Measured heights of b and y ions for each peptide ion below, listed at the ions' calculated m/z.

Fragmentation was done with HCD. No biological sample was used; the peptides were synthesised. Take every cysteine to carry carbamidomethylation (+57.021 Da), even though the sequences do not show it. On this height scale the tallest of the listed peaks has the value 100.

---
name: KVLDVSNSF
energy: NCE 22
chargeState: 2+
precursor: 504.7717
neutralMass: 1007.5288
Mz: [166.09, 228.17, 253.12, 321.69, 341.25, 367.16, 378.72, 422.23, 454.19, 456.28, 553.26, 555.35, 642.38, 668.29, 756.43, 781.37, 843.46]
intensity: [100, 7, 59, 1, 31, 9, 2, 39, 29, 20, 7, 84, 26, 10, 64, 6, 99]
ann: ["y1", "b2", "y2", "b6++", "b3", "y3", "b7++", "b8++", "y4", "b4", "y5", "b5", "b6", "y6", "b7", "y7", "b8"]

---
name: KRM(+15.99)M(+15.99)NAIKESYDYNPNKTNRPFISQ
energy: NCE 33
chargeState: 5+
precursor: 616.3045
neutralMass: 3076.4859
Mz: [147.08, 234.11, 285.20, 378.86, 382.68, 407.87, 432.24, 439.22, 462.23, 500.57, 503.27, 545.80, 554.93, 567.79, 591.31, 592.94, 611.31, 651.35, 692.84, 708.37, 734.36, 750.35, 789.90, 831.88, 847.42, 861.46, 877.44, 888.91, 962.51]
intensity: [100, 55, 2, 2, 12, 2, 3, 13, 2, 16, 9, 4, 11, 12, 4, 12, 6, 21, 8, 11, 8, 27, 3, 13, 7, 5, 8, 14, 11]
ann: ["y1", "y2", "b2", "b9+++", "b6++", "b10+++", "b3", "b7++", "b11+++", "b12+++", "b8++", "y9++", "b13+++", "b9++", "y5", "b14+++", "b10++", "y11++", "b11++", "y12++", "y18+++", "b12++", "y13++", "b13++", "y14++", "y7", "b7", "b14++", "y8"]

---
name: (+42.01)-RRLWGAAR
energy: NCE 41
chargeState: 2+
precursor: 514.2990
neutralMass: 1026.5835
Mz: [175.12, 199.12, 317.19, 355.22, 356.21, 374.21, 391.72, 415.24, 427.24, 560.29, 673.38, 782.44, 829.48, 853.48]
intensity: [100, 32, 5, 6, 6, 26, 6, 13, 6, 39, 52, 8, 13, 10]
ann: ["y1", "b1", "y3", "b2", "b5++", "y4", "b6++", "y7++", "b7++", "y5", "y6", "b6", "y7", "b7"]

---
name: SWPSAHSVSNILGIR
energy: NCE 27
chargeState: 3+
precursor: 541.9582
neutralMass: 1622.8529
Mz: [274.12, 345.22, 458.31, 548.32, 571.39, 583.84, 627.35, 675.88, 685.44, 772.47, 871.54, 958.57]
intensity: [18, 3, 5, 4, 1, 2, 3, 100, 1, 4, 2, 5]
ann: ["b2", "y3", "y4", "y10++", "y5", "y11++", "y12++", "y13++", "y6", "y7", "y8", "y9"]